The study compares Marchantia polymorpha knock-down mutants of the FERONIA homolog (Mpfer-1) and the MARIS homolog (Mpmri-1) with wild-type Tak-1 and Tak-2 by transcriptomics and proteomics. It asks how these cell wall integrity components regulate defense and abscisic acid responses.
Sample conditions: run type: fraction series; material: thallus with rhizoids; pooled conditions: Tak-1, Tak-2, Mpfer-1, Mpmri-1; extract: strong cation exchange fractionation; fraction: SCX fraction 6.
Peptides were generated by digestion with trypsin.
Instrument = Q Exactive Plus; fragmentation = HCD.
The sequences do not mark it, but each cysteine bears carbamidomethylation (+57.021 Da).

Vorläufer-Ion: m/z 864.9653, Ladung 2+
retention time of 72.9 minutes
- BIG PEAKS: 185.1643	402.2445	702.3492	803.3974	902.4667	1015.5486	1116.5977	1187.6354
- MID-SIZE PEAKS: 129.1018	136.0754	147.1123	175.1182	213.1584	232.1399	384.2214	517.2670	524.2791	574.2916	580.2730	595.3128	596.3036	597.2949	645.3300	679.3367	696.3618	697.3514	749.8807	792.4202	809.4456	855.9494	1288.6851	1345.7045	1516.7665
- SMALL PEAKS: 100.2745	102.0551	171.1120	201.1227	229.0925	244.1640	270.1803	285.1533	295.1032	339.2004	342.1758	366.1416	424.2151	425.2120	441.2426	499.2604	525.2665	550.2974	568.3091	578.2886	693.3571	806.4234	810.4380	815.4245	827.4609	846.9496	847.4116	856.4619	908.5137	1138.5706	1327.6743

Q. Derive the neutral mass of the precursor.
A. Subtract 1.00728 from the m/z and multiply the result by 2: 1727.916 Da.

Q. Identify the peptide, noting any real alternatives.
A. VLGNGTATLVTGAGN(deam)GIGR, very strong

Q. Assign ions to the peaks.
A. 171.1120 = internal-LG; 175.1182 = y1; 185.1643 = a2; 201.1227 = internal-VT; 213.1584 = b2; 229.0925 = internal-GNG; 232.1399 = y2; 270.1803 = b3; 285.1533 = internal-LGN; 342.1758 = internal-LGNG; 384.2214 = b4; 402.2445 = y4; 424.2151 = b5-NH3; 441.2426 = b5; 517.2670 = y5; 524.2791 = b6-H2O; 525.2665 = b6-NH3; 574.2916 = y6; 595.3128 = b7-H2O; 596.3036 = b7-NH3; 645.3300 = y7; 696.3618 = b8-H2O; 697.3514 = b8-NH3; 702.3492 = y8; 749.8807 = y17-H2O^2; 803.3974 = y9; 806.4234 = y18-H2O^2; 809.4456 = b9-H2O; 810.4380 = b9-NH3; 815.4245 = y18^2; 827.4609 = b9; 855.9494 = p-H2O^2; 902.4667 = y10; 908.5137 = b10-H2O; 1015.5486 = y11; 1116.5977 = y12; 1187.6354 = y13; 1288.6851 = y14; 1327.6743 = b15; 1345.7045 = y15; 1516.7665 = y17

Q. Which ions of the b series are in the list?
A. b2, b3, b4, b5, b9 and b15.

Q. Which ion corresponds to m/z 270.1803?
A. mz=270.1803; ion=b3; description=the first 3 residues (VLG), charge 1+

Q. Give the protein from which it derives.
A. Enoyl reductase (ER) domain-containing protein (Mp_7g12910, A0AAF6BYZ1), residues 2 to 20.

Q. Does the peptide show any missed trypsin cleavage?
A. Zero missed sites.